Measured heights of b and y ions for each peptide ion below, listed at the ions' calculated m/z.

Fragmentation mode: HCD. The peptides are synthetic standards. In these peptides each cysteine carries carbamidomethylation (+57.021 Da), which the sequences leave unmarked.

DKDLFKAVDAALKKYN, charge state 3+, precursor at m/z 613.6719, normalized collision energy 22
133.061 19 y1
244.129 21 b2
296.124 5 y2
359.156 12 b3
404.240 59 y7 2+
459.258 6 b8 2+
472.240 5 b4
516.772 16 b9 2+
546.806 10 y10 2+
552.314 20 y4
587.809 10 b11 2+
610.854 12 y11 2+
619.309 7 b5
644.351 8 b12 2+
665.398 11 y5
684.388 33 y12 2+
736.435 6 y6
740.930 18 y13 2+
772.446 12 b14 2+
798.443 100 y14 2+
853.977 12 b15 2+
1032.536 17 b9

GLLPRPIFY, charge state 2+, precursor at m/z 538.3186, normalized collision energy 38
171.113 16 b2
182.081 16 y1
269.179 1 b5 2+
284.197 2 b3
317.705 1 b6 2+
329.150 8 y2
381.250 1 b4
396.724 1 y6 2+
537.351 3 b5
539.286 5 y4
634.404 1 b6
695.388 4 y5
747.488 11 b7
792.440 100 y6
894.556 6 b8
905.524 13 y7

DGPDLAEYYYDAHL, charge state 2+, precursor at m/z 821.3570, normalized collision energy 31
269.161 100 y2
270.108 29 b3
340.198 55 y3
385.135 54 b4
455.225 35 y4
498.219 28 b5
569.257 19 b6
618.288 45 y5
698.299 6 b7
735.333 8 y12 2+
781.352 47 y6
861.362 5 b8
944.415 57 y7
1073.457 58 y8
1144.495 99 y9
1257.579 15 y10
1372.606 12 y11

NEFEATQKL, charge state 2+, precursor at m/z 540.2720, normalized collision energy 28
132.102 5 y1
244.093 58 b2
260.197 20 y2
388.255 6 y3
391.161 21 b3
418.729 6 y7 2+
483.251 6 y8 2+
489.303 18 y4
520.204 6 b4
560.340 33 y5
591.241 3 b5
689.383 41 y6
692.289 2 b6
836.451 100 y7
948.442 3 b8
965.494 7 y8

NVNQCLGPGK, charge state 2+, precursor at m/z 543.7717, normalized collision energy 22
147.113 3 y1
204.134 1 y2
214.119 49 b2
301.187 12 y3
328.162 4 b3
358.208 21 y4
380.195 1 y7 2+
437.216 16 y8 2+
456.220 4 b4
471.293 5 y5
486.750 12 y9 2+
616.251 3 b5
631.323 13 y6
729.335 5 b6
759.382 14 y7
786.356 4 b7
873.425 100 y8
883.409 1 b8
940.431 2 b9
972.493 1 y9

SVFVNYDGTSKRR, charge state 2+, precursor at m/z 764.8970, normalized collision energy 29
175.119 32 y1
187.108 14 b2
331.220 3 y2
334.176 40 b3
352.712 48 y6 2+
410.225 2 y7 2+
433.245 15 b4
491.757 4 y8 2+
547.287 5 b5
548.778 6 y9 2+
598.313 11 y10 2+
671.847 30 y11 2+
704.416 100 y6
710.351 6 b6
721.381 3 y12 2+
819.443 6 y7
825.378 20 b7
982.506 3 y8
1096.549 9 y9
1195.618 3 y10
1342.686 2 y11
1354.675 14 b12

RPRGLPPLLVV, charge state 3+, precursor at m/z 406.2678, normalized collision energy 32
118.086 17 y1
217.155 9 y2
290.688 10 b5 2+
339.214 14 b6 2+
387.740 37 b7 2+
444.282 100 b8 2+
500.824 62 b9 2+
550.359 4 b10 2+
580.368 2 b5
774.473 1 b7
887.557 16 b8
1000.641 4 b9

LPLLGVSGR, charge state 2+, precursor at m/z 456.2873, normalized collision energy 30
175.119 4 y1
211.144 65 b2
232.140 2 y2
294.677 1 y6 2+
319.172 10 y3
324.228 29 b3
399.745 100 y8 2+
418.241 8 y4
437.312 5 b4
475.262 85 y5
588.346 96 y6
701.430 70 y7
798.483 27 y8